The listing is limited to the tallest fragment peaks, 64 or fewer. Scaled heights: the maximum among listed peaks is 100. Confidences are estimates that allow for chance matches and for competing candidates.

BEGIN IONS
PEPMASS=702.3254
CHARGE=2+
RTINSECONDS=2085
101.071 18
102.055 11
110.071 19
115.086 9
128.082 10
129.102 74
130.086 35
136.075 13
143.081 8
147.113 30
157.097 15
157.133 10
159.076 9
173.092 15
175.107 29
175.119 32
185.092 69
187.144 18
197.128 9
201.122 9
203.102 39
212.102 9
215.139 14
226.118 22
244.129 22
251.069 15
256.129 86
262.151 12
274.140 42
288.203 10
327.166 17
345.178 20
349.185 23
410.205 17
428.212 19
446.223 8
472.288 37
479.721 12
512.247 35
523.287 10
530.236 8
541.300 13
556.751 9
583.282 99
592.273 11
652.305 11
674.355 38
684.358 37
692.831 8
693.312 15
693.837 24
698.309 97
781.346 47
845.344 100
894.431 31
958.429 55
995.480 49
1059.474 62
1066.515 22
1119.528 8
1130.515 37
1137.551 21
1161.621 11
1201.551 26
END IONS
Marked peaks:
115.086 → int(AA-CO)
136.075 → imm. Y
143.081 → int(AA)
173.092 → int(TA)
175.107 → a2
175.119 → y1
185.092 → b2-H2O
187.144 → int(TL-CO)
197.128 → int(TL-H2O)
203.102 → b2
215.139 → int(TL)
226.118 → int(TAA-H2O)
244.129 → int(TAA)
256.129 → b3-H2O
262.151 → y2
274.140 → b3
327.166 → b4-H2O
345.178 → b4
349.185 → y3
428.212 → b5-H2O
446.223 → b5
479.721 → y8 2+
512.247 → y4
530.236 → y9 2+
541.300 → b6-H2O
556.751 → y10-H2O 2+
583.282 → y5
592.273 → y11-H2O 2+
698.309 → y6
781.346 → y7-CH4SO
845.344 → y7
894.431 → y8-CH4SO
958.429 → y8
995.480 → y9-CH4SO
1059.474 → y9
1066.515 → y10-CH4SO
1130.515 → y10
1137.551 → y11-CH4SO
1201.551 → y11
Candidate peptides: {"TTAATLM(ox)N(deam)AYSSR": 0.99}
Molecular formula: C57H94N16O23S
Calculated monoisotopic mass: 1402.6398 Da
Intensity explained: 72%
Protein: Kinesin-like protein KIF11 (KIF11, P52732)
Location: 222-234
Precursor neutral mass: 1402.636 Da

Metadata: This one is from Homo sapiens. Recorded for this sample: strain: HSkMC; material: skeletal muscle cells; genotype: overexpression of Flag-tagged cFeimin; treatment: adenoviral infection; bait Flag-cFeimin; time: 48 h differentiation; extract: anti-Flag (DYKDDDK) agarose pull-down; fraction: gel region 75-150 kDa. Digestion protease: trypsin. Instrument: Orbitrap Fusion; fragmentation: HCD.